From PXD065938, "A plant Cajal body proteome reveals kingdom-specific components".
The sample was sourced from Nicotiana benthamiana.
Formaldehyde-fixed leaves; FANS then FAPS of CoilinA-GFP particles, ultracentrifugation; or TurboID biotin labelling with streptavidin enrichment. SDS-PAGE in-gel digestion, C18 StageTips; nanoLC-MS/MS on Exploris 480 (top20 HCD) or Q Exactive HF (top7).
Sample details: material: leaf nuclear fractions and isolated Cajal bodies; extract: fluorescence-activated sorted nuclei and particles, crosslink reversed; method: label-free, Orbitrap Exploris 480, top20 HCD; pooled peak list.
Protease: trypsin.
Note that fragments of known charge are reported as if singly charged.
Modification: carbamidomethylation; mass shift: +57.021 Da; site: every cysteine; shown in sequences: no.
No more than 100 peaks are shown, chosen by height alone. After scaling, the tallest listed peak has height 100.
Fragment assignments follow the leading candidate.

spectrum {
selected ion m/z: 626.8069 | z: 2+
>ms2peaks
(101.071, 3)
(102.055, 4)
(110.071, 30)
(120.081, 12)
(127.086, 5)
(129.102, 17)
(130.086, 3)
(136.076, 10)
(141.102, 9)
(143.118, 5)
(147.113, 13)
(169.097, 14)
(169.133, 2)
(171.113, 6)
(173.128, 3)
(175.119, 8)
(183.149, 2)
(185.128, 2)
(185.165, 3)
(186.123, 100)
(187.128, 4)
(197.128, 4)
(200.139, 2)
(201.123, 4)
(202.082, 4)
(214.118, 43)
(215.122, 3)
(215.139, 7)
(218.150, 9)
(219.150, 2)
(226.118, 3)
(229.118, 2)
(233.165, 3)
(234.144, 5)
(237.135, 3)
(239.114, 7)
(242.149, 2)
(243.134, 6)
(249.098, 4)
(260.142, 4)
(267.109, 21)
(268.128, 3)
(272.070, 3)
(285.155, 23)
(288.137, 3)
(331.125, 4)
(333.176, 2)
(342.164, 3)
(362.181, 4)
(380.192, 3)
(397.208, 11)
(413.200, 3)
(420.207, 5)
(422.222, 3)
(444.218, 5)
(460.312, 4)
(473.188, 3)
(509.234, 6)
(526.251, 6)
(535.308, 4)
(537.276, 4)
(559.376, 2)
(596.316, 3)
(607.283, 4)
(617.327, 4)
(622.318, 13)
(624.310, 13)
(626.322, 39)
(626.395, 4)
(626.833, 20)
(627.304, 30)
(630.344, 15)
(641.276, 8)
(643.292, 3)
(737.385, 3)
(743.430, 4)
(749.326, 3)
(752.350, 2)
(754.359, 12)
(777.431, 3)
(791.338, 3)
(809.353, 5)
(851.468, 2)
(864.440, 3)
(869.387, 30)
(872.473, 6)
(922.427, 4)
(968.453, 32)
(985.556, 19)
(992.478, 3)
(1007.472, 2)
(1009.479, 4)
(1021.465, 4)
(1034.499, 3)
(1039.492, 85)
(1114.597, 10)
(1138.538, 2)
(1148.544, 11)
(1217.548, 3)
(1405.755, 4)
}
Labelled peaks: 102.055 imm. E | 129.102 y1-H2O+ | 130.086 y1-NH3+ | 136.076 imm. Y | 143.118 int VA-CO | 147.113 y1+ | 171.113 int VA | 186.123 a2+ | 187.128 a2+ isotope | 201.123 int DL-CO | 214.118 b2+ | 215.122 b2+ isotope | 229.118 int DL | 234.144 y2+ | 268.128 b3-NH3+ | 285.155 b3+ | 397.208 y3+ | 473.188 int DLDE | 526.251 y4+ | 641.276 y5+ | 754.359 y6+ | 869.387 y7+ | 968.453 y8+ | 1039.492 y9+
Likeliest peptide: NVAVDLDEYSK
Probability: 0.99
Mods: none
Chemical formula: C54H85N13O21
Precursor mass error: +0.8 ppm
Matched intensity: 47%
Precursor neutral mass: 1251.599 Da